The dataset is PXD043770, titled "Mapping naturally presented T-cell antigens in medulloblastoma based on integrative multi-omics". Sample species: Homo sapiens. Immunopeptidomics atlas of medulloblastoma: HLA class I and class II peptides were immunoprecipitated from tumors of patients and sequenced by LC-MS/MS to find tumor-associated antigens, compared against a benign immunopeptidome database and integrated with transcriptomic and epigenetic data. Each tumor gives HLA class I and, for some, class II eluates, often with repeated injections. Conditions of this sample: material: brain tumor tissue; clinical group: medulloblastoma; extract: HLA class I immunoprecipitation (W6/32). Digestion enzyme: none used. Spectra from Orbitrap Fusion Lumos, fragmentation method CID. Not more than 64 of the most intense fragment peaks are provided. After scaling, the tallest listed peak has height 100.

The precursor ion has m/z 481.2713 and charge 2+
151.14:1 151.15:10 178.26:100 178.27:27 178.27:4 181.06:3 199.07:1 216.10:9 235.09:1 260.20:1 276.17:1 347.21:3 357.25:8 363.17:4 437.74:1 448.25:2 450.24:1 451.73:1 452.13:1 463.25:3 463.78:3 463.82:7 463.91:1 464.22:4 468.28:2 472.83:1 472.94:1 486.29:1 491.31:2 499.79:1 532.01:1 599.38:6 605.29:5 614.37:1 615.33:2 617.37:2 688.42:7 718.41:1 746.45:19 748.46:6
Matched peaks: y6 (746.45), b2 (216.10), y3 (357.25), y5 (599.38), b5 (605.29), b3 (363.17), y4-H2O (468.28), y2 (260.20), b2-NH3 (199.07), y4 (486.29)
Hits: {"SQFIEPKI": 0.99}
Mods: none
Formula: C45H72N10O13
Precursor mass error: +0.0 ppm
Intensity explained: 22%
Cleavages seen: 5 of 7
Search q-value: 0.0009
From protein: Zinc finger and BTB domain-containing protein 12 (ZBTB12, Q9Y330)
Residues: 124-131
Taxon: Homo sapiens